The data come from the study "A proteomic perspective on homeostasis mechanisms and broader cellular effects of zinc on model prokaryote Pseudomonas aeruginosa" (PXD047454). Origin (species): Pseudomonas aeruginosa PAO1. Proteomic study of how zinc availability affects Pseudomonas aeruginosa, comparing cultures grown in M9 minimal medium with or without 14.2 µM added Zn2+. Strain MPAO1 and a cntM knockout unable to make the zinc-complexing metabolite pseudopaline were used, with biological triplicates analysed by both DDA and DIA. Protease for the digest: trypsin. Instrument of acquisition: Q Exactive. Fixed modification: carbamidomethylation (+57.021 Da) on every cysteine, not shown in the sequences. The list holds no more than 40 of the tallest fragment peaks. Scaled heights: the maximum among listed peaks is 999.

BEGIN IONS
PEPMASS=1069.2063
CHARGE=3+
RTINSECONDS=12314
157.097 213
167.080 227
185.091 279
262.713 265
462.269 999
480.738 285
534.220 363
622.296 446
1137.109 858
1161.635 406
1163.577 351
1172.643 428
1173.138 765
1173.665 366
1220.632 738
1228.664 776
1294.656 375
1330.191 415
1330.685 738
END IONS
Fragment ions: 462.269 y_4 | 622.296 y_5 +C | 1161.635 y_10 | 1137.109 y_21++ | 1172.643 y_22++ +A | 534.220 int. PSYAD | 1173.138 y_22++ isotope
Likeliest peptide: EAPSYADQAGGNELLETGIKVIDLVCPFAK
Match confidence: 60%